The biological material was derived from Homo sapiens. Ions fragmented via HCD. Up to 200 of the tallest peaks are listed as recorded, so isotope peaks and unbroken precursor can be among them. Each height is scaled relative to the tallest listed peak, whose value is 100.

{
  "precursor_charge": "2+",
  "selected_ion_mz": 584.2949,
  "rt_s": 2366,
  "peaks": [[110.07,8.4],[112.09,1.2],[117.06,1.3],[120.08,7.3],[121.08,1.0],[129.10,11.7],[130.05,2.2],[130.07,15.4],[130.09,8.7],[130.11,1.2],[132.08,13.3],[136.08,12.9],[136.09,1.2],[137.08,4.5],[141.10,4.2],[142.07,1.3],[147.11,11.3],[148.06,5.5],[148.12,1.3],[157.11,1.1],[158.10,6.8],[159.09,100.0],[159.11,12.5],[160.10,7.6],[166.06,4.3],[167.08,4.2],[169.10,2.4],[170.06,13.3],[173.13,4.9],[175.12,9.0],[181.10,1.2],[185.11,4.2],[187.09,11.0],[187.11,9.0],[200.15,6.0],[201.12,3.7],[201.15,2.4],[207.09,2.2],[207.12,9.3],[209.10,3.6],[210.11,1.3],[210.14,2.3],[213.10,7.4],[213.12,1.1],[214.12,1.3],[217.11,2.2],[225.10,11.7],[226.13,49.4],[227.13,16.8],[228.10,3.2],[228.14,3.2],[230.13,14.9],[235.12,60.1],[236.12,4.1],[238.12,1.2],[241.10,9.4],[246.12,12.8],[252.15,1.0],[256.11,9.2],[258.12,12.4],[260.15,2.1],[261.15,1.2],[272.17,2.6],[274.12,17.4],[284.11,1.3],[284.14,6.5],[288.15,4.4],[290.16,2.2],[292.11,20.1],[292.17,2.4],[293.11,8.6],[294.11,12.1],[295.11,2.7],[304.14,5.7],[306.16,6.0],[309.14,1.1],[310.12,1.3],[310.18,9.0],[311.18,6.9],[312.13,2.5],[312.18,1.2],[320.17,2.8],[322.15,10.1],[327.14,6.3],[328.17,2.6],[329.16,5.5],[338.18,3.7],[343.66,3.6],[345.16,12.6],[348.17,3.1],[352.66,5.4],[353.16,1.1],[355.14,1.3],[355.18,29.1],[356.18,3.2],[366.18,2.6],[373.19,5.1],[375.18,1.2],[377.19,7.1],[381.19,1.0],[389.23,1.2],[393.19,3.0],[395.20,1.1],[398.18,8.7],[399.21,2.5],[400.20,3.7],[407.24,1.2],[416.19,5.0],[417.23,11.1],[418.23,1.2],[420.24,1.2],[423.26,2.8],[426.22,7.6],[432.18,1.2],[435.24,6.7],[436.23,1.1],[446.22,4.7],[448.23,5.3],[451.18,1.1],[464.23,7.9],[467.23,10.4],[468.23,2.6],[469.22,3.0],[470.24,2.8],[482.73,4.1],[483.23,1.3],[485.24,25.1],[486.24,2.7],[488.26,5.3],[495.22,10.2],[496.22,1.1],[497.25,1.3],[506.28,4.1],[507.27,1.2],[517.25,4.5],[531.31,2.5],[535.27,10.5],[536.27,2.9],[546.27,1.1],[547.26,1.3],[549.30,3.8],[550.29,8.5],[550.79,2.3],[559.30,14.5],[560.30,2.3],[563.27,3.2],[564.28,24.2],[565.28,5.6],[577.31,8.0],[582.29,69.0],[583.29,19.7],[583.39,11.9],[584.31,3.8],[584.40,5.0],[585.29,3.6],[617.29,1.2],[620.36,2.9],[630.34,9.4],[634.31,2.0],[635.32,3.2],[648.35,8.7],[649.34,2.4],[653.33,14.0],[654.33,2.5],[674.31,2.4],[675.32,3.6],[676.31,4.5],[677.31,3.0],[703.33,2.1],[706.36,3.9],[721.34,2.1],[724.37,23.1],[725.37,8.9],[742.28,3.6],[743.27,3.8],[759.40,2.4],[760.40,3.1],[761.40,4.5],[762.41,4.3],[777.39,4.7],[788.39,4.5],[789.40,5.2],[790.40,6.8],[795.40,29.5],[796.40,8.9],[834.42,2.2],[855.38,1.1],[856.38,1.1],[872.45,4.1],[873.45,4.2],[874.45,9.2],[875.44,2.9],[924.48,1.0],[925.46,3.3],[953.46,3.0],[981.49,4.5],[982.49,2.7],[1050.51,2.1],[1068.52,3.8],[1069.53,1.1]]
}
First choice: VSWAAAPHSIE
Estimated probability: 99%
Modified residues: none; Molecular formula: C53H78N14O16; Monoisotopic mass: 1166.5720 Da; Protein's organism: Homo sapiens; Precursor neutral mass: 1166.575 Da; Residues whose order the peaks leave open: H8-S9
Assigned peaks:
immonium W: 159.09
y5: 582.29
y8: 795.40
b3-18: 355.18
y4: 485.24
y5-18: 564.28
y7: 724.37
y5 13C: 583.29
y6: 653.33
int SWA: 345.16
a2: 159.11
y4-18: 467.23
int PHS: 322.15
b2: 187.11
y7 13C: 725.37
y8 13C: 796.40
immonium H: 110.07
immonium W 13C: 160.10
b4-18: 426.22
int AAPH: 377.19
int PHSI: 435.24
int SWA-18: 327.14
int APH: 306.16
int PHS-18: 304.14
y5-18 13C: 565.28
y1: 148.06
int WAA: 329.16
b3: 373.19
y8-18: 777.39
y9: 981.49
y7-18: 706.36
y10: 1068.52
int WAAA: 400.20
int HSI: 338.18
y6-18: 635.32
b3-18 13C: 356.18
int APHS: 393.19
int HSI-18: 320.17
y4 13C: 486.24
y9 13C: 982.49
y4-18 13C: 468.23
y6 13C: 654.33
b2-18: 169.10
y1-18: 130.05
y10-18: 1050.51
b5-18: 497.25
int AAA: 214.12
y2: 261.15
y10 13C: 1069.53